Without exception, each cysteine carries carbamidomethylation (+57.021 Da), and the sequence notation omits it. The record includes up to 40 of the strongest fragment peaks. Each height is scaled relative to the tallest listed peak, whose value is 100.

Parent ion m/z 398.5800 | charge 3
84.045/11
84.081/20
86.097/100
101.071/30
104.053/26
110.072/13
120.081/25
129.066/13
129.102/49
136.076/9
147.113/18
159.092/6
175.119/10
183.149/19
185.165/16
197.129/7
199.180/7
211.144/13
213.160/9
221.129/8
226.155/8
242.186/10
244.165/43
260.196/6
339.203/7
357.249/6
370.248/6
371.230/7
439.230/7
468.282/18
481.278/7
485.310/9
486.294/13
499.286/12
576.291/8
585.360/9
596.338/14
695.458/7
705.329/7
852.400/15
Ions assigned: 84.045 = immonium E-H2O, 84.081 = immonium K-NH3, 86.097 = immonium L/I, 101.071 = a2, 129.066 = b2, 129.102 = y1-H2O, 147.113 = y1, 183.149 = internal PI-CO, 211.144 = internal PI, 226.155 = y2-H2O, 242.186 = internal LK, 244.165 = y2, 339.203 = internal PIQ, 357.249 = y3, 370.248 = b4, 371.230 = internal LKE, 468.282 = y4-NH3, 481.278 = b5-H2O, 485.310 = y4, 499.286 = b5, 596.338 = b6
Possible identities:
* GALKEPIQLPK (confidence 99%)
Elemental formula: C55H96N14O15; Theoretical neutral mass: 1192.7180 Da; Share of listed intensity explained: 67%; Backbone bonds with an ion: 8 of 10; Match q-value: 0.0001; Neutral mass: 1192.718 Da; Order not shown by the fragments: G1-A2, L3-K4

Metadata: The material is from Mus musculus. Sample details: material: whole brain lysate immunoprecipitate; treatment: anti-Gαo IP, GTPγS; dose: 100 µM nucleotide; extract: gel plug in-gel tryptic digest. Digestion was done with trypsin. How were the spectra acquired? On Q Exactive Plus, using HCD.